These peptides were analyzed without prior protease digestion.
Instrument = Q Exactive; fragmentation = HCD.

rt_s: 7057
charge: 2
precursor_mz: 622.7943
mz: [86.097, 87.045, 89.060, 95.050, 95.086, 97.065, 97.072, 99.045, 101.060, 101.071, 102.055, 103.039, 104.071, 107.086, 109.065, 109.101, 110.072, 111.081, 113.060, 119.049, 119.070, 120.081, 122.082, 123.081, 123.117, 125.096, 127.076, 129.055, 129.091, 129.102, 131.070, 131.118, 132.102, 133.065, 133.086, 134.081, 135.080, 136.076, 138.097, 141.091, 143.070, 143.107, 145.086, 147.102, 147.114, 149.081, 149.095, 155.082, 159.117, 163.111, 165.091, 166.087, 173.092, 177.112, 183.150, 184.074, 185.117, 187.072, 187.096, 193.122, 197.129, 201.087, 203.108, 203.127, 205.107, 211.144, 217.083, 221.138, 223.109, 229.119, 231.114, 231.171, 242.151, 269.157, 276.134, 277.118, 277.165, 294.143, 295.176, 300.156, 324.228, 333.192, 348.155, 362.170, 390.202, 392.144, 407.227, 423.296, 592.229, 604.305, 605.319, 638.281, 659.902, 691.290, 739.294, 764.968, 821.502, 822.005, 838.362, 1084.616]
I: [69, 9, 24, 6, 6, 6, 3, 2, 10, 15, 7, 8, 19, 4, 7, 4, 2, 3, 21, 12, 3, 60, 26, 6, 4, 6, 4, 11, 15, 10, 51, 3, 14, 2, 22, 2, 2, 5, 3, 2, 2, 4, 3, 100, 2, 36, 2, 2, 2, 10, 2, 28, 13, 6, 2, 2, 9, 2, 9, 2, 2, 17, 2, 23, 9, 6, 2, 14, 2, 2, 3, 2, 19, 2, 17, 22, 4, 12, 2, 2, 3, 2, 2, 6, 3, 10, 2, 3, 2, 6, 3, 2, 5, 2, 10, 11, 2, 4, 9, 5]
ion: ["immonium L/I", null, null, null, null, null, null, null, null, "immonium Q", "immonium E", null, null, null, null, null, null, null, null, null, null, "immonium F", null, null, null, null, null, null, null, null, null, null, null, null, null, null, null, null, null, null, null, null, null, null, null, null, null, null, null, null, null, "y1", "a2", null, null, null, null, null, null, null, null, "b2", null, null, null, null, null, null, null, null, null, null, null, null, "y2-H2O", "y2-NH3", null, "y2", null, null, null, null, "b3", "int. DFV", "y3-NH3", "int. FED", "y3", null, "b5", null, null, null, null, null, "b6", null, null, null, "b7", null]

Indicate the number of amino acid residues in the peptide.
Residues: 10.

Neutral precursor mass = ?
(m/z − 1.00728) × 2 = 1243.574 Da.

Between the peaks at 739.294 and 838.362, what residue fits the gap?
For a gap of 99.068, the match is valine (V), with residue mass 99.068.

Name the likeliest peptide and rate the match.
- AEFEDFVLQF: confident

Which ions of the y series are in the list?
y1, y2 and y3.

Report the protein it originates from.
Proteasome activator complex subunit 4 (PSME4, Q14997), residues 541 to 550.